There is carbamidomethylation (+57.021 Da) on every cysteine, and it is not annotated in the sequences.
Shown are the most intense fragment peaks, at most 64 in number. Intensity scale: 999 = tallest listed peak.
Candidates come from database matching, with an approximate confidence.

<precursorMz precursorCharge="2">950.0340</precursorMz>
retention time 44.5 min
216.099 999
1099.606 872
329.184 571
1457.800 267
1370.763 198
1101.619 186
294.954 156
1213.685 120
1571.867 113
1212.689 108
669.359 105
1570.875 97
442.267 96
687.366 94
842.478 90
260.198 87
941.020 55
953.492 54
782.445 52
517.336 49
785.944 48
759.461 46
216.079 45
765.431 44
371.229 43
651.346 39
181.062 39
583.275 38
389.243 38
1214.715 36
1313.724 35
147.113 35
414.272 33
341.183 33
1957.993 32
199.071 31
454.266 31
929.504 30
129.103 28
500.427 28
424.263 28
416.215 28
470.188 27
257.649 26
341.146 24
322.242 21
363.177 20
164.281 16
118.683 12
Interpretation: SQILSGTLPQDELKELK
Confidence in the match: 99%
Could also be: none found
Modifications: none
Molecular formula: C83H143N21O29
Theoretical neutral mass: 1898.0361 Da
Bonds covered: 12 of 16
From protein: Dedicator of cytokinesis protein 1 (DOCK1, Q14185)
Protein positions: 130-146
Species: Homo sapiens
Measured neutral mass: 1898.053 Da
Interpreted peaks:
216.099 999 (b2)
1099.606 872 (y9)
329.184 571 (b3)
1457.800 267 (y13)
1370.763 198 (y12)
1101.619 186 (?)
294.954 156 (?)
1213.685 120 (y10+i)
1571.867 113 (y14+i)
1212.689 108 (y10)
669.359 105 (b7-18)
1570.875 97 (y14)
442.267 96 (b4)
687.366 94 (b7)
842.478 90 (y15^2)
260.198 87 (y2)
941.020 55 (p-18^2)
953.492 54 (?)
782.445 52 (b8-18)
517.336 49 (y4)
785.944 48 (y14^2)
759.461 46 (y6)
216.079 45 (?)
765.431 44 (?)
371.229 43 (y3-18)
651.346 39 (?)
181.062 39 (?)
583.275 38 (internal PQDEL)
389.243 38 (y3)
1214.715 36 (?)
1313.724 35 (y11)
147.113 35 (y1)
414.272 33 (a4)
341.183 33 (?)
1957.993 32 (?)
199.071 31 (b2-17)
454.266 31 (?)
929.504 30 (?)
129.103 28 (y1-18)
500.427 28 (?)
424.263 28 (b4-18)
416.215 28 (?)
470.188 27 (internal PQDE)
257.649 26 (?)
341.146 24 (internal PQD)
322.242 21 (?)
363.177 20 (?)
164.281 16 (?)
118.683 12 (?)

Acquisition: Sample source (organism): Homo sapiens. The enzyme used for digestion was trypsin. The experiment used HCD for fragmentation.